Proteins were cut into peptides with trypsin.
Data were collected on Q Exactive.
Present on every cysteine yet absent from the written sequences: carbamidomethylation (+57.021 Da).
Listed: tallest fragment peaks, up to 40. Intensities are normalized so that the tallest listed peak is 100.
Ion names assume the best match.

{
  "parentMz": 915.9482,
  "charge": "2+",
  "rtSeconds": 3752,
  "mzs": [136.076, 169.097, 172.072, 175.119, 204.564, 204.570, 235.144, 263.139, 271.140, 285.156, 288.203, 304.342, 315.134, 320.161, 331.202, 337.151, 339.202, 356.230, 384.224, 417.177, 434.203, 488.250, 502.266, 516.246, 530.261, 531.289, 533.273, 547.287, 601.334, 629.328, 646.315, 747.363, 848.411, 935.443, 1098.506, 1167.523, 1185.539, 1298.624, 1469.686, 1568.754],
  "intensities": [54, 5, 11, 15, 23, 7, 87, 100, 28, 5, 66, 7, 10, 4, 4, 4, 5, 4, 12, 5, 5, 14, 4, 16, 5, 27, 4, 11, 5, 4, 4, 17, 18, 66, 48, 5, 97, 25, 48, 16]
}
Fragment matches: 136.076 [imm Y] | 172.072 [int GN] | 175.119 [y1] | 235.144 [a2] | 263.139 [b2] | 271.140 [int VGN] | 285.156 [int GNL] | 288.203 [y2] | 320.161 [int YVG] | 384.224 [int VGNL] | 434.203 [int YVGN] | 516.246 [b5-17] | 531.289 [y4] | 533.273 [b5] | 629.328 [b6-17] | 646.315 [y5] | 747.363 [y6] | 848.411 [y7] | 935.443 [y8] | 1098.506 [y9] | 1167.523 [y10-18] | 1185.539 [y10] | 1298.624 [y11] | 1469.686 [y13] | 1568.754 [y14]
Matches: {"VYVGNLSYSTTDQDLR": "99%"}
Elemental formula: C79H123N21O29 | Calculated mass: 1829.8796 Da | Mass error: +1.3 ppm | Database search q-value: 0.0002 | Measured neutral mass: 1829.882 Da